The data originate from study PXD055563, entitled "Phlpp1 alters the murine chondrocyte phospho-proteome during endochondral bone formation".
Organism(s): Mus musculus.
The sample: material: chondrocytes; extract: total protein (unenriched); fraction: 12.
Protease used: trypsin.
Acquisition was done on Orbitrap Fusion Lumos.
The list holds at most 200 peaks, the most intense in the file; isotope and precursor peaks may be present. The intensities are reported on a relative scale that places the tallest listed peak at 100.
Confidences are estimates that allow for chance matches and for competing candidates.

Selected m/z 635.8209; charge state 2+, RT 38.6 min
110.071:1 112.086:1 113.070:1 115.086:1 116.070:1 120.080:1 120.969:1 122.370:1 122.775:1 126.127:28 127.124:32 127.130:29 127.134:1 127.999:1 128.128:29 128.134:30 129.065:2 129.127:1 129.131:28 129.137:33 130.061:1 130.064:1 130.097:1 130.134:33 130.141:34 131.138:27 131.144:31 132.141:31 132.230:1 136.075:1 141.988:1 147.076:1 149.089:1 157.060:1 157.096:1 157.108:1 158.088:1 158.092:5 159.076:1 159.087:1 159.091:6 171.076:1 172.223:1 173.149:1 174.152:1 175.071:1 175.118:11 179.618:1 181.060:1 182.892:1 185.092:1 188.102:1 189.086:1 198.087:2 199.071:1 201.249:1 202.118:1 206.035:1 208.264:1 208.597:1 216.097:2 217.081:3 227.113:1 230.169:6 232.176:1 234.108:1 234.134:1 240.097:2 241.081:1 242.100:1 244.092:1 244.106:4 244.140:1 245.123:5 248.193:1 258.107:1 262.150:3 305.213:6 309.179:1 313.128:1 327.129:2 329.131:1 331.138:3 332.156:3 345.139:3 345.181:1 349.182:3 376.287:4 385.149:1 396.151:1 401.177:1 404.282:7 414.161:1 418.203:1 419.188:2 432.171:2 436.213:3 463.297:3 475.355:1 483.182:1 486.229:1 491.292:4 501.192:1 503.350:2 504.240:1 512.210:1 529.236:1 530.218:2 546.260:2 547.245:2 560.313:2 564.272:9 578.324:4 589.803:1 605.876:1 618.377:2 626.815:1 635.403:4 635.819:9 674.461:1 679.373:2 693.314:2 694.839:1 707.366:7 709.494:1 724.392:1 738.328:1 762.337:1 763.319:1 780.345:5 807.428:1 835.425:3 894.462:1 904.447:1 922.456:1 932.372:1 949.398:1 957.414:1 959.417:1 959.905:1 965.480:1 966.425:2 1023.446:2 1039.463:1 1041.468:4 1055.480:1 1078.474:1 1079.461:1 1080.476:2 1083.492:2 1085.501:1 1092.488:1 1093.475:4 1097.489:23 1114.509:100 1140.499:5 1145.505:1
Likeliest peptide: [TMTpro]-WSEQSSSR
ID confidence: 99%
From protein: ADP-ribosylation factor GTPase-activating protein 3 (Arfgap3, A0A0R4J0T8) | Position in protein: 356-363 | Species: Mus musculus | Measured neutral mass: 1269.627 Da | Order taken from the database: none
Fragment ions: {"112.086": "Imm-R-NH3", "126.127": "tag reporter", "127.124": "tag reporter", "127.130": "tag reporter", "127.134": "tag reporter", "128.128": "tag reporter", "128.134": "tag reporter", "129.127": "tag reporter", "129.131": "tag reporter", "129.137": "tag reporter", "130.134": "tag reporter", "130.141": "tag reporter", "131.138": "tag reporter", "131.144": "tag reporter", "132.141": "tag reporter", "157.108": "y1-H2O", "158.092": "y1-NH3", "159.091": "Imm-W", "175.118": "y1", "244.140": "y2-H2O", "245.123": "y2-NH3", "262.150": "y2", "305.213": "intact tag", "327.129": "internal SEQ-H2O", "332.156": "y3-NH3", "345.139": "internal SEQ", "349.182": "y3", "418.203": "y4-H2O", "419.188": "y4-NH3", "432.171": "internal SEQS", "436.213": "y4", "463.297": "a1", "491.292": "b1", "546.260": "y5-H2O", "547.245": "y5-NH3", "560.313": "b2-H2O", "564.272": "y5", "578.324": "b2", "626.815": "precursor-H2O²⁺", "635.819": "precursor²⁺", "679.373": "a3", "693.314": "y6", "707.366": "b3", "762.337": "y7-H2O", "763.319": "y7-NH3", "780.345": "y7", "807.428": "a4", "835.425": "b4", "894.462": "a5", "904.447": "b5-H2O", "922.456": "b5"}